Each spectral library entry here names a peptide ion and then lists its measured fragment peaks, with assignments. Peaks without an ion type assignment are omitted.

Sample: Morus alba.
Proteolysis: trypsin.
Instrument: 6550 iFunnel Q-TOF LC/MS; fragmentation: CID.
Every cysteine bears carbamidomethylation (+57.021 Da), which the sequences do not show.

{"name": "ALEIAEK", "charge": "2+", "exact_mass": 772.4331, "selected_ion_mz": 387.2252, "mz_values": [86.097, 129.103, 147.111, 157.133, 185.127, 201.085, 243.132, 258.144, 276.152, 295.155, 314.168, 342.705, 347.189, 351.706, 356.218, 378.214, 427.249, 442.269, 460.281, 571.306, 589.320, 702.411], "intensity_values": [20, 10, 7, 100, 51, 5, 7, 4, 7, 2, 15, 5, 10, 7, 2, 4, 3, 4, 32, 17, 74, 5], "label": ["L/I immonium", "y1-H2O", "y1", "a2", "b2", "int AE", "int LE", "y2-H2O", "y2", "y5²⁺", "b3", "y6-H2O²⁺", "y3", "y6²⁺", "int LEI", "precursor-H2O²⁺", "b4", "y4-H2O", "y4", "y5-H2O", "y5", "y6"]}
Estimated confidence: very strong

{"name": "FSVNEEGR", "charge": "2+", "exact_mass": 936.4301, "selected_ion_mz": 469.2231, "mz_values": [60.043, 72.081, 112.087, 120.080, 207.112, 235.109, 352.173, 361.179, 460.209, 460.714, 472.216, 490.228, 577.266, 604.263, 703.332, 706.301, 790.367], "intensity_values": [20, 87, 6, 100, 36, 37, 24, 27, 6, 16, 10, 17, 6, 63, 57, 15, 54], "label": ["S immonium", "V immonium", "R-NH3 immonium", "F immonium", "a2", "b2", "y6²⁺", "y3", "precursor-H2O²⁺", "precursor-NH3²⁺", "y4-H2O", "y4", "b5", "y5", "y6", "b6", "y7"]}
Estimated confidence: very strong